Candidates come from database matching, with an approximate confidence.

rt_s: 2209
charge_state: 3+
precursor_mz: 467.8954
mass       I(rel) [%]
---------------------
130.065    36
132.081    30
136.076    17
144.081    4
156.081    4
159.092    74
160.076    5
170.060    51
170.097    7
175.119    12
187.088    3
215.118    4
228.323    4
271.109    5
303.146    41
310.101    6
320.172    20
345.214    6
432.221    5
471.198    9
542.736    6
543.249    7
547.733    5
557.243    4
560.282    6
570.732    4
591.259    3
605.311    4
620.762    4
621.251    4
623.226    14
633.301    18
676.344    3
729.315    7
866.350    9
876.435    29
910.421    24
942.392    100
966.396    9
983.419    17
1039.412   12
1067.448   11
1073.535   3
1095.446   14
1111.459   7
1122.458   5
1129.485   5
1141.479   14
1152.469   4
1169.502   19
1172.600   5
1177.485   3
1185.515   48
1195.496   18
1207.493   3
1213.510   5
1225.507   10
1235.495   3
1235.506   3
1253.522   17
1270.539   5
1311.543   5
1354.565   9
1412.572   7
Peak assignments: [(175.119, "y1"), (432.221, "y3"), (543.249, "y4-NH3"), (560.282, "y4"), (729.315, "b6"), (1073.535, "y8"), (1172.600, "y9")]
Suggested sequence: DNVRDELQQER
Assignment confidence: 0.90
Alternatives: none in contention
Modified residues: none
Calculated mass: 1400.6644 Da
From protein: peptidylprolyl isomerase (cbf2, A0AAX2J2Y4)
Protein's organism: Kingella kingae
Neutral mass: 1400.664 Da

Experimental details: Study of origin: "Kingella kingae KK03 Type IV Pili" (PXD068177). Material from Kingella kingae PYKK081 was analysed. The sample: strain: KK03; genotype: wild type; material: purified type IV pili; medium: chocolate agar. Digestion was done with trypsin. The data come from Orbitrap Exploris 480.